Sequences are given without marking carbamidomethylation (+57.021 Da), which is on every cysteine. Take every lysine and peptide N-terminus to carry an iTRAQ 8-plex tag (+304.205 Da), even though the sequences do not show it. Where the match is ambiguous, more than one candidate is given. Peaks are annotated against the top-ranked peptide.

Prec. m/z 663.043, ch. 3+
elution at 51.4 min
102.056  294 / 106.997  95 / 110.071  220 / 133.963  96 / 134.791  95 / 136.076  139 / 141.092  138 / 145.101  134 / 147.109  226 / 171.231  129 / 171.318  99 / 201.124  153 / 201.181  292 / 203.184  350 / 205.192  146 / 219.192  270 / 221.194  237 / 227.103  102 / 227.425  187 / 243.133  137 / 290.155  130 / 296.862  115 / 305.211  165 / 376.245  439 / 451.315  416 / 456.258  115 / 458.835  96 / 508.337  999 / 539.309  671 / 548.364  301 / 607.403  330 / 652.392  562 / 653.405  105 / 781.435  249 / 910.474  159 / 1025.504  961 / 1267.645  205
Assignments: Imm-E at 102.056, Imm-Y at 136.076, int IE at 243.133, cleaved tag at 305.211, b1 at 376.245, y1 at 451.315, y2 at 508.337, b2 at 539.309, y3 at 607.403, b3 at 652.392, b4 at 781.435, b5 at 910.474, b6 at 1025.504
Peptide matches: {"AYIEEDLELVGK": "near certain, 99%"}
Mods: only the fixed ones | Calculated monoisotopic mass: 1986.1135 Da | Explained intensity: 58% | Backbone bonds with an ion: 9 of 11 | Precursor neutral mass: 1986.107 Da | Order not fixed by the main ion series: L7-L9

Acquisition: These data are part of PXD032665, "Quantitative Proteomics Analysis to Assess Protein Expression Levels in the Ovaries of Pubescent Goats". Sample: Capra hircus. The protein sample was treated with trypsin for digestion. These spectra were measured on Q Exactive HF.